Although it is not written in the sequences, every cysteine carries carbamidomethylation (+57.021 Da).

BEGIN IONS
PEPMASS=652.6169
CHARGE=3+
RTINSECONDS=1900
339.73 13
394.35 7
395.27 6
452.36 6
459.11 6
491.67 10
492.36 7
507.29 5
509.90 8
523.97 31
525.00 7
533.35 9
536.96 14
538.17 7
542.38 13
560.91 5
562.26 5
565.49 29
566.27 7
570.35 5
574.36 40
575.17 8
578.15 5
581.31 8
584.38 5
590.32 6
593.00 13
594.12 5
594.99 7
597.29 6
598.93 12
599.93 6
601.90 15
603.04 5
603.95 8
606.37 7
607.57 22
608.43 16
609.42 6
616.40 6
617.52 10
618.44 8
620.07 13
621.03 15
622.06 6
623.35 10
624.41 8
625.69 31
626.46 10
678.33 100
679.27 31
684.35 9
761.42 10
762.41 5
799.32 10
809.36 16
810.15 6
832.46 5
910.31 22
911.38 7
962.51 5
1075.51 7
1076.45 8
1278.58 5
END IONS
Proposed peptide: HRYPSM[Oxidation]EETMPENYR
Match confidence: 99%
Other contenders: none in contention
Modifications: oxidation on M6
Chemical formula: C82H122N24O28S2
Bond coverage: 5 of 14
Neutral mass: 1954.829 Da
Peak identities: {"y3+": 452.36, "y4+": 581.31, "y5+": 678.33, "y5++": 339.73, "y6+": 809.36, "y7+": 910.31, "b8++": 523.97, "b9++": 574.36, "b10+": 1278.58, "b5-H2O+": 623.35, "b9-H2O++": 565.49, "y5+ isotope": 679.27, "y7+ isotope": 911.38}

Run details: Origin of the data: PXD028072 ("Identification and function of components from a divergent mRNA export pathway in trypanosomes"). Sample source (organism): Trypanosoma cruzi Dm28c. Recorded for this sample: strain: Dm28c; genotype: wild type. Cleaved with trypsin. Mass spectrometer used: LTQ Orbitrap XL ETD. Low-resolution MS/MS; allow 0.5 m/z on fragment masses.